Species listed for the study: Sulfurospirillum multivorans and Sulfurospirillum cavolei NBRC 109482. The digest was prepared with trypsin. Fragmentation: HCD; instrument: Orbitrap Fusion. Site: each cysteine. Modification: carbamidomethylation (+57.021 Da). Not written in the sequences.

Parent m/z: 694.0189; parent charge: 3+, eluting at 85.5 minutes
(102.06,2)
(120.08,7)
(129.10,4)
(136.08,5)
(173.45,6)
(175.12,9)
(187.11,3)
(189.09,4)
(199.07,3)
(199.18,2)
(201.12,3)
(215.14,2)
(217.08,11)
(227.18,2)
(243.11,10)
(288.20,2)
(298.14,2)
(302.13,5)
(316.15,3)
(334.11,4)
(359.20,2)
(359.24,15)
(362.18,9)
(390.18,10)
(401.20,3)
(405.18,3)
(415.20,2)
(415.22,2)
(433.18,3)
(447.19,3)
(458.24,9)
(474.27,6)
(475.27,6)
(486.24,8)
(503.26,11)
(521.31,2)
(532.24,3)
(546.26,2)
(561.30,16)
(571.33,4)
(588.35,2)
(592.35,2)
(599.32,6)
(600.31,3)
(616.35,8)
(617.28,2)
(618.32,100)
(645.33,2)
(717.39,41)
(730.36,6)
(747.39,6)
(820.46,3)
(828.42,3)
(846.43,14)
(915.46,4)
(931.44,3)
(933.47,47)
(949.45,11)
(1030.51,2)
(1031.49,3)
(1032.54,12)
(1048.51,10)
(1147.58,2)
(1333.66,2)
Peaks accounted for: 175.12 (y1 +R); 288.20 (y2 +L); 359.24 (y3 +A); 474.27 (y4 +D); 561.30 (y5 +S); 618.32 (y6 +G); 717.39 (y7 +V); 359.20 (y7(2+)); 846.43 (y8 +E); 933.47 (y9 +S); 1032.54 (y10 +V); 1333.66 (y13 +SDV); 243.11 (b3 +AGN); 390.18 (b4 +F); 503.26 (b5 +I); 616.35 (b6 +L); 747.39 (b7 +M); 949.45 (b9 +SD); 1048.51 (b10 +V); 1147.58 (b11 +V); 600.31 (y6-H2O); 828.42 (y8-H2O); 915.46 (y9-H2O); 486.24 (b5-NH3); 599.32 (b6-NH3); 730.36 (b7-NH3); 931.44 (b9-H2O); 1030.51 (b10-H2O); 1031.49 (b10-NH3); 362.18 (a4); 475.27 (a5); 588.35 (a6); 187.11 (internal VS); 189.09 (internal SE-CO); 199.07 (internal SE-H2O); 199.18 (internal IL-CO); 217.08 (internal SE); 227.18 (internal IL); 298.14 (internal VSE-H2O); 302.13 (internal SDV); 316.15 (internal VSE); 334.11 (internal MSD); 401.20 (internal SDVV); 415.22 (internal VVSE); 433.18 (internal MSDV); 447.19 (internal LMSD); 102.06 (Imm-E); 120.08 (Imm-F)
Shortlist: {"AGNFILMSDVVSEVGSDALR": "secure"}
Modifications: none | Elemental formula: C89H146N24O31S | Precursor mass error: +2.0 ppm | Share of listed intensity explained: 89% | Cleavages seen: 16 of 19 | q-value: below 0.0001 | Protein match: Arginine--tRNA ligase (argS, A0AA86AJU2) | Residues: 364-383 | Order not shown by the fragments: A1-N3, S8-D9